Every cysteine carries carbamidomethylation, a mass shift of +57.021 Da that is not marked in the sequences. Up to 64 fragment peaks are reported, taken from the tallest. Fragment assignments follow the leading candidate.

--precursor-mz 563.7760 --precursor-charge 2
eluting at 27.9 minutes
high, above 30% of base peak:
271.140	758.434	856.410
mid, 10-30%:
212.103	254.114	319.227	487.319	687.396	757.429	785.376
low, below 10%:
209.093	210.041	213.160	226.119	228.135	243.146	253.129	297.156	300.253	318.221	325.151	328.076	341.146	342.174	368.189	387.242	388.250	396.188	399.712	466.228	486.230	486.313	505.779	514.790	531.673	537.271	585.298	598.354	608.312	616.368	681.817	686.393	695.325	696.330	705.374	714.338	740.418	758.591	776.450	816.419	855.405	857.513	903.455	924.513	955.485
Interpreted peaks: y8-H3PO4 758.434 | b3 271.140 | y8 856.410 | y7-H3PO4 687.396 | b3-NH3 254.114 | y3 319.227 | y5-H3PO4 487.319 | y7 785.376 | y4-H3PO4 388.250 | y6-H3PO4 616.368 | b4-NH3 325.151 | b3-H2O 253.129 | y5 585.298 | y6 714.338 | a3 243.146 | y6-H2O 696.330 | precursor-H3PO4²⁺ 514.790 | y9 955.485 | y4 486.230 | y9-H3PO4 857.513 | int GVA 228.135 | b4 342.174 | b5-NH3 396.188
Candidate sequences:
#1 NGVAAEVS(+79.97)PAK(+4.03) 99%
Modifications: phosphorylation on S8 and a SILAC label on K11
Formula: C44H72[2H]4N13O19P
Theoretical neutral mass: 1125.5369 Da
Precursor error: +0.5 ppm
Protein's organism: Homo sapiens
Order not shown by the fragments: N1-G2, P9-K11

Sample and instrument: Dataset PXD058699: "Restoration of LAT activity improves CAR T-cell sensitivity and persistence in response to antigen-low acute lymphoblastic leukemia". The sample under study is from Homo sapiens. Sample details: strain: Jurkat (CD22BBz CAR clone) co-incubated with NALM6; material: cells; time: 15 min co-incubation; extract: phosphopeptides (TiO2 and Fe-NTA enrichment); fraction: high pH fraction 5. Cleaved with trypsin. The instrument in this experiment was Q Exactive HF-X; ions were fragmented by HCD.